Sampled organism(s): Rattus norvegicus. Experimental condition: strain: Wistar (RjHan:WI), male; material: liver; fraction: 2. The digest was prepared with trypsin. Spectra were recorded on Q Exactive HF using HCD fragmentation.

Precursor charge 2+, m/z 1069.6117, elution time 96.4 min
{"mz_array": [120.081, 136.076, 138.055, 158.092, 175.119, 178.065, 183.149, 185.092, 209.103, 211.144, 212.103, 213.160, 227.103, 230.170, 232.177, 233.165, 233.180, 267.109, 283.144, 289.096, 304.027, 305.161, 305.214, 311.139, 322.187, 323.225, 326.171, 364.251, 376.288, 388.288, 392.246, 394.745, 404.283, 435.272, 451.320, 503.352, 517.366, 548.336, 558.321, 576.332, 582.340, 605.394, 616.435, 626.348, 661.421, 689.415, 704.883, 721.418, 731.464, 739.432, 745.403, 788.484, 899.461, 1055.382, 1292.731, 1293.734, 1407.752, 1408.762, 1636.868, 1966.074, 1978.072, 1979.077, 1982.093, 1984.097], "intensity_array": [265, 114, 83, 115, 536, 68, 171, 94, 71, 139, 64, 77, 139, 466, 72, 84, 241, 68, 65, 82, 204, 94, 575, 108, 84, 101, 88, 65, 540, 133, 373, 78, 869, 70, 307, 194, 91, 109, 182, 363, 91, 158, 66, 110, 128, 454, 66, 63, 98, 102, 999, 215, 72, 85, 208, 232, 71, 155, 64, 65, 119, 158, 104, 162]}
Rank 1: (tmtpro)-VVLDDK(tmtpro)DYFLFR [almost certain, 99%]
Modified residues: a TMTpro tag on the N-terminus and a TMTpro tag on K6; Intensity explained: 45%; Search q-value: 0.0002
Peak labels: immonium F = 120.08 | immonium Y = 136.08 | y1-NH3+ = 158.09 | y1+ = 175.12 | y2-NH3+ = 305.16 | tag ion = 305.21 | y2+ = 322.19 | a1+ = 376.29 | b1+ = 404.28 | y3+ = 435.27 | b2+ = 503.35 | y4+ = 582.34 | b3+ = 616.44 | b4+ = 731.46 | y5+ = 745.40 | y7+ = 1292.73 | y7+ M+1 = 1293.73 | y8+ = 1407.75